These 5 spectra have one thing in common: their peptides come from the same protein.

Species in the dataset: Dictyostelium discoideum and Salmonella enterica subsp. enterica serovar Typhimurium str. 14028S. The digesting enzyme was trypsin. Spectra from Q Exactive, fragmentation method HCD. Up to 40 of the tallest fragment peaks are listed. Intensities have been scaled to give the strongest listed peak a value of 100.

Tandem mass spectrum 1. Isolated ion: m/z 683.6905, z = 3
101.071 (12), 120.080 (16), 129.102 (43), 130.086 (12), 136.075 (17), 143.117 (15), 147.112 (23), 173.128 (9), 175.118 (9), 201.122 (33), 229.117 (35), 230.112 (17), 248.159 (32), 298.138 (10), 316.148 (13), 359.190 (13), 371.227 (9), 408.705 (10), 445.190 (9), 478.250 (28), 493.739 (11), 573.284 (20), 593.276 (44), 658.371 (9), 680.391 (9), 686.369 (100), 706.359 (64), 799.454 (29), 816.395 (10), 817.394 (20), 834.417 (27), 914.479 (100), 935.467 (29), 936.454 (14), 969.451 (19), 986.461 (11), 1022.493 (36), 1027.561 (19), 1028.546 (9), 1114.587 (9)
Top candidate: KLESDIIDLSTQLDTETK - 0.99
Interpreted peaks: 101.071: immonium Q; 129.102: y1-H2O; 130.086: y1-NH3; 147.112: y1; 173.128: internal-LS-CO; 201.122: internal-LS; 229.117: internal-DI; 230.112: internal-TQ; 248.159: y2; 298.138: internal-SDI-H2O; 316.148: internal-SDI; 359.190: y3-H2O; 371.227: b3; 408.705: y7-H2O^2+; 445.190: internal-LESD; 478.250: y4; 573.284: b5; 593.276: y5; 658.371: a6; 686.369: b6; 706.359: y6; 799.454: b7; 817.394: y7-NH3; 834.417: y7; 914.479: b8; 935.467: y8; 1022.493: y9; 1027.561: b9; 1114.587: b10

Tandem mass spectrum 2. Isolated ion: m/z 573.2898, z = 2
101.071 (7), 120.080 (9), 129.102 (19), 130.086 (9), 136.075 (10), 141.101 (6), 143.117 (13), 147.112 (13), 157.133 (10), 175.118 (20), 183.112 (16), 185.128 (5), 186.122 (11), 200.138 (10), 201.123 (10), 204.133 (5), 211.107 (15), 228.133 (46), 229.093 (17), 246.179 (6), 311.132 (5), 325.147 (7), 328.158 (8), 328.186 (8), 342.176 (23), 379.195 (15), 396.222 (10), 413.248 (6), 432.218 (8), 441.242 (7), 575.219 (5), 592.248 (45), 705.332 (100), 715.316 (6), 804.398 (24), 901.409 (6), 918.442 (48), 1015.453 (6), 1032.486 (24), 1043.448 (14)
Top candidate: INNVLC(cam)QER - 0.99
Interpreted peaks: 101.071: immonium Q; 175.118: y1; 200.138: a2; 211.107: b2-NH3; 228.133: b2; 229.093: internal-NN; 325.147: b3-NH3; 328.158: internal-NNV; 342.176: b3; 413.248: a4; 432.218: y3; 441.242: b4; 575.219: y4-NH3; 592.248: y4; 705.332: y5; 804.398: y6; 901.409: y7-NH3; 918.442: y7; 1015.453: y8-NH3; 1032.486: y8

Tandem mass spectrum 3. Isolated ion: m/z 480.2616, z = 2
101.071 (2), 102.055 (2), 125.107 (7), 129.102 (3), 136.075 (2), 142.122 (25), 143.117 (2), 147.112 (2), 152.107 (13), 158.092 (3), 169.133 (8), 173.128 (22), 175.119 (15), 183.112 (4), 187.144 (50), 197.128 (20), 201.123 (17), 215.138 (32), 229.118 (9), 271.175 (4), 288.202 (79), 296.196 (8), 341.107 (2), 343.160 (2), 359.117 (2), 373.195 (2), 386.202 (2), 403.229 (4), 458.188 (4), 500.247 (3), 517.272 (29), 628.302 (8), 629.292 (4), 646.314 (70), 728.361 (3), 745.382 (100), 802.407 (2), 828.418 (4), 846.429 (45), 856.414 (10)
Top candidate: LTVENDLR - 0.99
Interpreted peaks: 102.055: immonium E; 158.092: y1-NH3; 173.128: internal-TV-CO; 175.119: y1; 183.112: internal-TV-H2O; 187.144: a2; 197.128: b2-H2O; 201.123: internal-TV; 215.138: b2; 229.118: internal-VE; 271.175: y2-NH3; 288.202: y2; 296.196: b3-H2O; 341.107: internal-END-H2O; 343.160: internal-VEN; 359.117: internal-END; 373.195: y6^2+; 386.202: y3-NH3; 403.229: y3; 458.188: internal-VEND; 500.247: y4-NH3; 517.272: y4; 628.302: y5-H2O; 629.292: y5-NH3; 646.314: y5; 728.361: y6-NH3; 745.382: y6; 828.418: y7-H2O; 846.429: y7

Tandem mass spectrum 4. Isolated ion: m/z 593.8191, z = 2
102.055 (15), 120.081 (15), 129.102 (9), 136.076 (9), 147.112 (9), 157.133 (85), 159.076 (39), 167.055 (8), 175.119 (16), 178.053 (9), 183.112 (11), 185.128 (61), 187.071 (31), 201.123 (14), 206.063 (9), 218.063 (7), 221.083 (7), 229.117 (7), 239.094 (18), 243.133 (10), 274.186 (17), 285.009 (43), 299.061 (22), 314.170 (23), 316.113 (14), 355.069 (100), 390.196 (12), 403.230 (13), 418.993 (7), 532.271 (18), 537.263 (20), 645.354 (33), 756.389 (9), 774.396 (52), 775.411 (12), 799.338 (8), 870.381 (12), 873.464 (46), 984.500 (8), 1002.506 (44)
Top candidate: ALEVELEEVR - 0.99
Interpreted peaks: 102.055: immonium E; 157.133: a2; 175.119: y1; 185.128: b2; 201.123: internal-EV-CO; 229.117: internal-EV; 243.133: internal-LE; 274.186: y2; 314.170: b3; 403.230: y3; 532.271: y4; 645.354: y5; 756.389: y6-H2O; 774.396: y6; 873.464: y7; 984.500: y8-H2O; 1002.506: y8

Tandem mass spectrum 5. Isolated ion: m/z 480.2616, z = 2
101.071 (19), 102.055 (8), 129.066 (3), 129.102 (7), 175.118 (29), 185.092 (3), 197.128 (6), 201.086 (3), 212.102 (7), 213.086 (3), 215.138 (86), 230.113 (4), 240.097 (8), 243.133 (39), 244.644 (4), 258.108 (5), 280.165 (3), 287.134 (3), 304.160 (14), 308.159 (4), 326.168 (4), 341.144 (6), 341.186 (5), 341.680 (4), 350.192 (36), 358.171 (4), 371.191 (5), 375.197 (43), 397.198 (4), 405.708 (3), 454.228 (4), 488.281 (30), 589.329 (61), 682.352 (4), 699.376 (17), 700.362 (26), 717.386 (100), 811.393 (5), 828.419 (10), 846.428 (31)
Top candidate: LEQTLAER - 0.99
Interpreted peaks: 101.071: immonium Q; 102.055: immonium E; 175.118: y1; 201.086: internal-AE; 212.102: internal-QT-H2O; 215.138: a2; 230.113: internal-QT; 240.097: internal-EQ-H2O; 243.133: b2; 244.644: y4^2+; 258.108: internal-EQ; 287.134: y2-NH3; 304.160: y2; 350.192: y6-H2O^2+; 358.171: y3-NH3; 371.191: b3; 375.197: y3; 454.228: b4-H2O; 488.281: y4; 589.329: y5; 699.376: y6-H2O; 700.362: y6-NH3; 717.386: y6; 828.419: y7-H2O; 846.428: y7

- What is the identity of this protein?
  Myosin-2 heavy chain (mhcA, P08799, Dictyostelium discoideum).